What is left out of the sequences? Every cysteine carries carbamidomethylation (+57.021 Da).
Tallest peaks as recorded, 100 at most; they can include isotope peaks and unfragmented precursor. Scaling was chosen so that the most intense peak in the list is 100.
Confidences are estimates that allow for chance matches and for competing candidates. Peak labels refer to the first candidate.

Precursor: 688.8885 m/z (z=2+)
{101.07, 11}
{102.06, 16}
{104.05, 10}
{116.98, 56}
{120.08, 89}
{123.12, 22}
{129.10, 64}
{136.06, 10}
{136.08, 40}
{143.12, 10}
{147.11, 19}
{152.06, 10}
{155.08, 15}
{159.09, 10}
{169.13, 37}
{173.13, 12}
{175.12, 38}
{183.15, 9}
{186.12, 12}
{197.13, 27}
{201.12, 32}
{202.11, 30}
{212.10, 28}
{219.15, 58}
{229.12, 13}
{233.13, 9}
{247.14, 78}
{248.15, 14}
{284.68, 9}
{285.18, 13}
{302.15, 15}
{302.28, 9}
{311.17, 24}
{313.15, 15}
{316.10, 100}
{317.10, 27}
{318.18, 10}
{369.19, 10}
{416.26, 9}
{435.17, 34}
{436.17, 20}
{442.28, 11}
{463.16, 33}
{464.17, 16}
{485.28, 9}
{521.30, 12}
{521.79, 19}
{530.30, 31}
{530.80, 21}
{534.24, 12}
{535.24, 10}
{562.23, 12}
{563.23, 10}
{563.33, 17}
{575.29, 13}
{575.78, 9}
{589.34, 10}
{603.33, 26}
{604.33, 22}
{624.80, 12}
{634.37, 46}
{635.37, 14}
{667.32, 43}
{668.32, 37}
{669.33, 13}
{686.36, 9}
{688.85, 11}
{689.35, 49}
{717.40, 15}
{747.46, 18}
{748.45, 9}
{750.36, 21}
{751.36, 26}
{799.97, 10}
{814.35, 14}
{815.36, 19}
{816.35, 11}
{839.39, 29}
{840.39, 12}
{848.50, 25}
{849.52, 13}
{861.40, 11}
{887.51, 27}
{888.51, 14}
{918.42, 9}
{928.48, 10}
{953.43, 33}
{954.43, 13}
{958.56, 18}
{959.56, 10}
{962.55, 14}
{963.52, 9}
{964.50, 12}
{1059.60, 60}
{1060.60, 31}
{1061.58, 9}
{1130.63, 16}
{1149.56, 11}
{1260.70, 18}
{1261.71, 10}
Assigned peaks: 175.12 is y1 +R, 416.26 is y3 +LQ, 563.33 is y4 +F, 634.37 is y5 +A, 747.46 is y6 +I, 848.50 is y7 +T, 962.55 is y8 +N, 1059.60 is y9 +P, 530.30 is y9²⁺, 1130.63 is y10 +A, 247.14 is b2 +VF, 318.18 is b3 +A, 521.30 is y9-H2O²⁺, 521.79 is y9-NH3²⁺, 219.15 is a2, 313.15 is int(PNT), 101.07 is immonium Q, 120.08 is immonium F, 248.15 is b2 isotope, 530.80 is y9²⁺ isotope, 1060.60 is y9 isotope
Sequence: VFAPNTIAFLQR (prob. 0.99)
Mods: none | Cleavages seen: 9 of 11 | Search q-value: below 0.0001 | Taxon: Ectocarpus siliculosus | Precursor neutral mass: 1375.762 Da

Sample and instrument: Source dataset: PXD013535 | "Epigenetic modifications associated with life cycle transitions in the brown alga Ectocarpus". Derived from Ectocarpus siliculosus. Sample details: strain: Ec32; material: histones from isolated nuclei; extract: acid-extracted histones, SDS-PAGE gel band, protease digest. Protein cleavage by trypsin. Note that the data were acquired on Q Exactive HF-X with HCD fragmentation.